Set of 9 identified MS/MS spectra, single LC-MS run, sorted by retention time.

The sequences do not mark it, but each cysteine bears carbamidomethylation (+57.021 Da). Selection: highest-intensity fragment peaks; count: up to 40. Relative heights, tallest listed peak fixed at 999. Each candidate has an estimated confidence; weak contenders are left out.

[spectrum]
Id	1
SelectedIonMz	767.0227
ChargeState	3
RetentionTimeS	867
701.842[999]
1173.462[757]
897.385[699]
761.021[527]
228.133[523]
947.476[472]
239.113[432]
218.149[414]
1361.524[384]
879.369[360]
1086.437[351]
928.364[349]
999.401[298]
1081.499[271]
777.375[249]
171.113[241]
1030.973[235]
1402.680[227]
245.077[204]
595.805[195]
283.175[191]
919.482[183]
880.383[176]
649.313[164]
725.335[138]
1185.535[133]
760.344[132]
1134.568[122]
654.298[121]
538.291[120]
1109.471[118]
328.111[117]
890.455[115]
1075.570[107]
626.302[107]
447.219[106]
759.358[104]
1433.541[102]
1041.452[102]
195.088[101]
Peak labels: 218.149 y2+ | 447.219 y4+ | 649.313 y6+ | 777.375 y7+ | 890.455 y8+ | 947.476 y9+ | 1075.570 y10+ | 538.291 y10++ | 595.805 y11++ | 1402.680 y13+ | 701.842 y13++ | 759.358 y14++ | 1030.973 y20++ | 1081.499 y21++ | 239.113 b2+ | 654.298 b6+ | 725.335 b7+ | 897.385 b9+ | 1109.471 b11+ | 1041.452 b20++ | 760.344 y7-NH3+ | 879.369 b9-H2O+ | 626.302 a6+ | 761.021 prec-H2O+++ | 171.113 int GI | 328.111 int DPD
Sequences that fit:
1. HTAGTWAGDPDDKGIQTTNDAK - high, 99%
Calculated monoisotopic mass: 2298.0513 Da; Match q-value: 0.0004; Precursor neutral mass: 2298.046 Da

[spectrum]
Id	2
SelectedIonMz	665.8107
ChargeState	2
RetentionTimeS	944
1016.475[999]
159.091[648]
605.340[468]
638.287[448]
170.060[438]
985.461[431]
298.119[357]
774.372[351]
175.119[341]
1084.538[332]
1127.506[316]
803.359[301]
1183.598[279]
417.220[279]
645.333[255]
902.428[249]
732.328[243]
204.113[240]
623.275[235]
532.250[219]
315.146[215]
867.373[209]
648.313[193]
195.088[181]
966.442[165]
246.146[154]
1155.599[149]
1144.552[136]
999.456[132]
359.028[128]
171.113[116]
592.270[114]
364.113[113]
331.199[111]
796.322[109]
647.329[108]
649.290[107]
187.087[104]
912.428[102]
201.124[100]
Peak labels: 175.119 y1+ | 417.220 y4+ | 532.250 y5+ | 645.333 y6+ | 774.372 y7+ | 902.428 y8+ | 1016.475 y9+ | 315.146 b2+ | 999.456 y9-NH3+ | 1127.506 y10-NH3+ | 298.119 b2-NH3+ | 159.091 imm. W
Sequences that fit:
1. WQNQELDANGR - high, 99%
Calculated monoisotopic mass: 1329.6062 Da; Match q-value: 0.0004; Precursor neutral mass: 1329.607 Da

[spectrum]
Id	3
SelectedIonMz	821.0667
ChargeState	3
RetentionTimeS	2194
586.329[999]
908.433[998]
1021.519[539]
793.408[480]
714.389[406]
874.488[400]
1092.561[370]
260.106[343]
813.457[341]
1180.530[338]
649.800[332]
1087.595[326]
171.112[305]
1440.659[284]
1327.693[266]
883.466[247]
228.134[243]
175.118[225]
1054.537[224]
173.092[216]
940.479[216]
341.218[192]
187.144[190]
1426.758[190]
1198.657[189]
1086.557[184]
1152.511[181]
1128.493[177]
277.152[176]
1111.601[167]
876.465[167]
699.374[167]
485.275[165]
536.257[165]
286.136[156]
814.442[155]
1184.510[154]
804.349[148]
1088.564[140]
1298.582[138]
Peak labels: 793.408 y7+ | 908.433 y8+ | 1021.519 y9+ | 1092.561 y10+ | 171.112 b2+ | 286.136 b3+ | 883.466 b8+ | 940.479 b9+ | 1054.537 b10+ | 1298.582 b12+ | 649.800 b12++ | 1440.659 b14+
Sequences that fit:
1. VADVDRNLGNEDAAIDGFEEAIK - fairly high, 90%
Calculated monoisotopic mass: 2460.1769 Da; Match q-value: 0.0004; Precursor neutral mass: 2460.178 Da

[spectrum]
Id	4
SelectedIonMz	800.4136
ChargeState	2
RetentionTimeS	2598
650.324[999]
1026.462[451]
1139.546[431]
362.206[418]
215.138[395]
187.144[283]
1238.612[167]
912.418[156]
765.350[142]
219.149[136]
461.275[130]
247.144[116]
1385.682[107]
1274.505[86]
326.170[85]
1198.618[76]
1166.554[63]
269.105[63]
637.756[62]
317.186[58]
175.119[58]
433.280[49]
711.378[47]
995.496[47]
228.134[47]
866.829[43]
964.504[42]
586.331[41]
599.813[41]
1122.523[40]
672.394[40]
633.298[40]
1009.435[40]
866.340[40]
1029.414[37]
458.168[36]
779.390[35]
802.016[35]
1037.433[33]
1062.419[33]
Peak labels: 175.119 y1+ | 650.324 y5+ | 765.350 y6+ | 912.418 y7+ | 1026.462 y8+ | 1139.546 y9+ | 1238.612 y10+ | 1385.682 y11+ | 215.138 b2+ | 362.206 b3+ | 461.275 b4+ | 633.298 y5-NH3+ | 1009.435 y8-NH3+ | 1122.523 y9-NH3+ | 187.144 a2+ | 433.280 a4+ | 219.149 int FV-CO | 228.134 int IN | 247.144 int FV
Sequences that fit:
1. TLFVINFDPYNTR - high, 99%
Calculated monoisotopic mass: 1598.8093 Da; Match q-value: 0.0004; Precursor neutral mass: 1598.813 Da

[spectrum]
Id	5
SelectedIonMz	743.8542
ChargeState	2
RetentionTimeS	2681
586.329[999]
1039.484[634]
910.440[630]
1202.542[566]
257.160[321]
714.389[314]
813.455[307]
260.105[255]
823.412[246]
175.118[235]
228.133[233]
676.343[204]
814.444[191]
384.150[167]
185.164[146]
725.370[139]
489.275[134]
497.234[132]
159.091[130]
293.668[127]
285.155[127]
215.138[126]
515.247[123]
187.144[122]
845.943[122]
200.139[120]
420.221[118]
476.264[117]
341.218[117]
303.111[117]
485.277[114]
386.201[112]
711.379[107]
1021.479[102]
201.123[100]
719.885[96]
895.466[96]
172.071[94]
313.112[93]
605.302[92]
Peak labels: 175.118 y1+ | 476.264 y4+ | 605.302 y5+ | 676.343 y6+ | 823.412 y7+ | 910.440 y8+ | 1039.484 y9+ | 1202.542 y10+ | 172.071 b3+ | 285.155 b4+ | 1021.479 y9-H2O+ | 257.160 a4+ | 228.133 int GGL
Sequences that fit:
1. GGGLYESFAELMGR - high, 99%
Calculated monoisotopic mass: 1485.6922 Da; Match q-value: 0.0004; Precursor neutral mass: 1485.694 Da

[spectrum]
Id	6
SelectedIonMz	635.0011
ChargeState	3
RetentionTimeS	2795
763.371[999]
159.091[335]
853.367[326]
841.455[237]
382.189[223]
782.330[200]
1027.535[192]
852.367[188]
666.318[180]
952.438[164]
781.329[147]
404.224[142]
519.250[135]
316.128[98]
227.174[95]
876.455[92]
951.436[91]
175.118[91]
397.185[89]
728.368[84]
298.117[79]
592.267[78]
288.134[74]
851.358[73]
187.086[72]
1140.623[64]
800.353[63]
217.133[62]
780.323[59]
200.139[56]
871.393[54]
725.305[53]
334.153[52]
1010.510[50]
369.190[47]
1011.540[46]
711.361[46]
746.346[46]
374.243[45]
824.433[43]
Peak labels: 175.118 y1+ | 404.224 y4+ | 519.250 y5+ | 666.318 y6+ | 763.371 y7+ | 382.189 y7++ | 876.455 y8+ | 728.368 b6+ | 841.455 b7+ | 1027.535 b8+ | 1140.623 b9+ | 746.346 y7-NH3+ | 824.433 b7-NH3+ | 1010.510 b8-NH3+ | 159.091 imm. W
Sequences that fit:
1. KEGLWNLWIPFDSAAR - high, 99%
Calculated monoisotopic mass: 1901.9788 Da; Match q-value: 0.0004; Precursor neutral mass: 1901.981 Da

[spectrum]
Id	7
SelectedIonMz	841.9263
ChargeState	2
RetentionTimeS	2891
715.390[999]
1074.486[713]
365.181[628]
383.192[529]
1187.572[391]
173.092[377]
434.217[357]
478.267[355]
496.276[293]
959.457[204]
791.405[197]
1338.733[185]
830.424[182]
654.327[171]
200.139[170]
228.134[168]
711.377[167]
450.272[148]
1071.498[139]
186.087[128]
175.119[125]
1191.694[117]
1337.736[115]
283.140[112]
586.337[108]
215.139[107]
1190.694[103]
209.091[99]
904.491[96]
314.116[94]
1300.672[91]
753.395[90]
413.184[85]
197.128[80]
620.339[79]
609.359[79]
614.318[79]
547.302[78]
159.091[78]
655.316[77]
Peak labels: 175.119 y1+ | 434.217 y3+ | 547.302 y4+ | 715.390 y6+ | 830.424 y7+ | 959.457 y8+ | 1074.486 y9+ | 1187.572 y10+ | 383.192 b4+ | 496.276 b5+ | 609.359 b6+ | 365.181 b4-H2O+ | 478.267 b5-H2O+ | 197.128 a2+ | 215.139 int TL
Sequences that fit:
1. [-17.0265]-QLGTLLDEDPAIMQR - high, 99%
Calculated monoisotopic mass: 1681.8345 Da; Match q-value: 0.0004; Precursor neutral mass: 1681.838 Da

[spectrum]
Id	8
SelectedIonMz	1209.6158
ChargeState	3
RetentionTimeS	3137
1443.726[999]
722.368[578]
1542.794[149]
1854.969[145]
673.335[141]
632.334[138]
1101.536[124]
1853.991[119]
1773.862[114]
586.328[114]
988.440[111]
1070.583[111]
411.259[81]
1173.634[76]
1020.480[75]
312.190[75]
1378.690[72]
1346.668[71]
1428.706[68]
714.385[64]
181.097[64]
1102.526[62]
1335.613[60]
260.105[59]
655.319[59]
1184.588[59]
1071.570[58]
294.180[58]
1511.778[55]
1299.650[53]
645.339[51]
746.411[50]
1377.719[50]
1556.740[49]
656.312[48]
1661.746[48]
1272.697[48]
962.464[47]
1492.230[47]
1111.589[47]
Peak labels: 746.411 y6+ | 962.464 y8+ | 1346.668 y12+ | 1443.726 y13+ | 722.368 y13++ | 1542.794 y14+ | 1853.991 y17+ | 260.105 b2+ | 673.335 b7+ | 1020.480 b10+ | 1335.613 b13+ | 1773.862 b17+ | 655.319 b7-H2O+ | 656.312 b7-NH3+ | 645.339 a7+ | 294.180 int VPP | 312.190 int IPT | 411.259 int PTIV
Sequences that fit:
1. MQIGSGVPYSPMSPLDIPTIVPPSTVSESEILER - fairly high, 90%
Calculated monoisotopic mass: 3625.8259 Da; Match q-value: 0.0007; Precursor neutral mass: 3625.826 Da

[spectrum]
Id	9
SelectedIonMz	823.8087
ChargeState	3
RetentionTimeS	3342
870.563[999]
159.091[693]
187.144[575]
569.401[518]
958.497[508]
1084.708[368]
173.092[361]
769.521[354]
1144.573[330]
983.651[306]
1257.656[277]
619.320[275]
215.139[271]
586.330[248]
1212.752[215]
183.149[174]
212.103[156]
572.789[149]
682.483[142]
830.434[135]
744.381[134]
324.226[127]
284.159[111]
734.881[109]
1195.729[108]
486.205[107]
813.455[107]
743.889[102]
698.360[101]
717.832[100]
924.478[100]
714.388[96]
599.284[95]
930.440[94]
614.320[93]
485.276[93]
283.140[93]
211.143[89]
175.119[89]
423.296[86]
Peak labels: 569.401 y5+ | 682.483 y6+ | 769.521 y7+ | 870.563 y8+ | 983.651 y9+ | 1084.708 y10+ | 1212.752 y11+ | 215.139 b2+ | 830.434 b7+ | 958.497 b8+ | 1144.573 b9+ | 572.789 b9++ | 1257.656 b10+ | 743.889 b12++ | 1195.729 y11-NH3+ | 284.159 b3-H2O+ | 734.881 b12-H2O++ | 187.144 a2+ | 183.149 int LP-CO | 211.143 int LP | 324.226 int LPI | 423.296 int PILV | 159.091 imm. W
Sequences that fit:
1. TLSWKDVQWLQTITSLPILVK - high, 99%
Calculated monoisotopic mass: 2468.4043 Da; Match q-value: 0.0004; Precursor neutral mass: 2468.404 Da

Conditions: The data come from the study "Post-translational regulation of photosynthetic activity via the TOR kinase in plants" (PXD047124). The sample originates from Nicotiana benthamiana. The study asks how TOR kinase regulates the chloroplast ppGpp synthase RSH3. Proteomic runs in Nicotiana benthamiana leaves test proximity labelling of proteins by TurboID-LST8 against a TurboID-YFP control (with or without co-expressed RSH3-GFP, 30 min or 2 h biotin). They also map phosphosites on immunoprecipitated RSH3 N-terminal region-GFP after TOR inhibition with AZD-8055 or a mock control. Conditions of this sample: material: leaf; treatment: AZD-8055 (TOR inhibitor); dose: 10 µM. Protein digestion was performed with trypsin. Fragment spectra were generated by HCD and measured on Q Exactive.